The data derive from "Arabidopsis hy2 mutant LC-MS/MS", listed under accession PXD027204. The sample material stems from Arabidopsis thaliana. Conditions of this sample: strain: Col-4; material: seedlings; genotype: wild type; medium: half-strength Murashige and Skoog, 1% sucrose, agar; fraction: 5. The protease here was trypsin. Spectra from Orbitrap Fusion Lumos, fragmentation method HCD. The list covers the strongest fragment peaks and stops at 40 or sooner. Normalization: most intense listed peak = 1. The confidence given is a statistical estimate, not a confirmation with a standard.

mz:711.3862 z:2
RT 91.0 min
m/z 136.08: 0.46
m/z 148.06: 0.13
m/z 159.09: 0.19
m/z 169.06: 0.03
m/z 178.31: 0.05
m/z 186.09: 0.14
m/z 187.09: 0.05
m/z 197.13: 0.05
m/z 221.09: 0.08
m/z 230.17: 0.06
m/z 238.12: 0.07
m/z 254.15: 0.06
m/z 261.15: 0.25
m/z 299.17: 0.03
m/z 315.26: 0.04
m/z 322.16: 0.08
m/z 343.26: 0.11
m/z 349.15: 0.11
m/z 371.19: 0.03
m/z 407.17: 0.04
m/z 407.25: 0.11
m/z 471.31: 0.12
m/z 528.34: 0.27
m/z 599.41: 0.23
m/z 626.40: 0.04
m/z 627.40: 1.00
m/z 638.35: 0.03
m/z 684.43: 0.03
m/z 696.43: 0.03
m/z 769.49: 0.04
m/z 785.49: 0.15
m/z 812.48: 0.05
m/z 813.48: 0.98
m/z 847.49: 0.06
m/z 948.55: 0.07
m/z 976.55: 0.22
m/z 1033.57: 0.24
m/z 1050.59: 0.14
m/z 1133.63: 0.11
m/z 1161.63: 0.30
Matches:
- (+229.16)-IQGVWYGQLE, tentative
- (+229.16)-IQGVWYGQIE, tentative
The I/L forms fit the peaks equally well.
Neutral mass: 1420.758 Da
What each peak is (first sequence): imm Y at 136.08 | y1 at 148.06 | imm W at 159.09 | internal-QG at 186.09 | internal-YG at 221.09 | tag ion at 230.17 | y2 at 261.15 | internal-GQL at 299.17 | a1 at 315.26 | b1 at 343.26 | internal-YGQ at 349.15 | y3-H2O at 371.19 | internal-WYG at 407.17 | b2 at 471.31 | b3 at 528.34 | a4 at 599.41 | b4 at 627.40 | a5 at 785.49 | b5 at 813.48 | a6 at 948.55 | b6 at 976.55 | b7 at 1033.57 | a8 at 1133.63 | b8 at 1161.63